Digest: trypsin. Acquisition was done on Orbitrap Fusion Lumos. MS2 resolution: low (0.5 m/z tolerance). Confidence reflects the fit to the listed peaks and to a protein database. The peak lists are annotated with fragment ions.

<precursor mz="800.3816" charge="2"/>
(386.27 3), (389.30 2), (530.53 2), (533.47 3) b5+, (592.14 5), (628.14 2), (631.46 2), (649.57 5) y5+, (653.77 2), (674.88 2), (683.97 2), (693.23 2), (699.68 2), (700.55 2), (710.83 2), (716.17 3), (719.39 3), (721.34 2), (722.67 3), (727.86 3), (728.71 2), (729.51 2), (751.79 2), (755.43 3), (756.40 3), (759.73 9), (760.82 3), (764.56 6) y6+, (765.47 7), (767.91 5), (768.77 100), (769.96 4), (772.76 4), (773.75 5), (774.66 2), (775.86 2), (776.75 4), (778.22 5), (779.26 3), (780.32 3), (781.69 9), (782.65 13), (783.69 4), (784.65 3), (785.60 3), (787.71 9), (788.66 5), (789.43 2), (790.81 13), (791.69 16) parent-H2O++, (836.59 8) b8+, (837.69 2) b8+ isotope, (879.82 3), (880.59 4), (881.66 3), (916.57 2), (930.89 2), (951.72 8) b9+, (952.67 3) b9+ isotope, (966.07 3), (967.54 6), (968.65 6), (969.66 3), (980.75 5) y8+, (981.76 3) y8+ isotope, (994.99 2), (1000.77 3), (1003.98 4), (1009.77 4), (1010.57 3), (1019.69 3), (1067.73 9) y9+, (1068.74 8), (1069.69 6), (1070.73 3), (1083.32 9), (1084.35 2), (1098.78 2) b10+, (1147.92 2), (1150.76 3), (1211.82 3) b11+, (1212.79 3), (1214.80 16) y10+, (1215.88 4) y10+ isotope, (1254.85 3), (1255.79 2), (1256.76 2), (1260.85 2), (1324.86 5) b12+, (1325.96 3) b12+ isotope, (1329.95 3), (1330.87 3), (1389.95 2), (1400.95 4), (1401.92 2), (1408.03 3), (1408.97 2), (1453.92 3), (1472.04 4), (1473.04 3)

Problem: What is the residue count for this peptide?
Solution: Its length is 14 residues.

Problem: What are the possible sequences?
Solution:
* KAADFSTDDM[Oxidation]ILEK (confident, 99%)

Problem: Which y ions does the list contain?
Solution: y5, y6, y8, y9 and y10.

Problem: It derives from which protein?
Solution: NAD-dependent epimerase/dehydratase domain-containing protein (SELMODRAFT_110839, D8S7Z7), residues 336 to 349; the same sequence is also encoded elsewhere (other genes: 1).

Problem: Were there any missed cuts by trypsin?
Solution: Uncut after K1; total 1.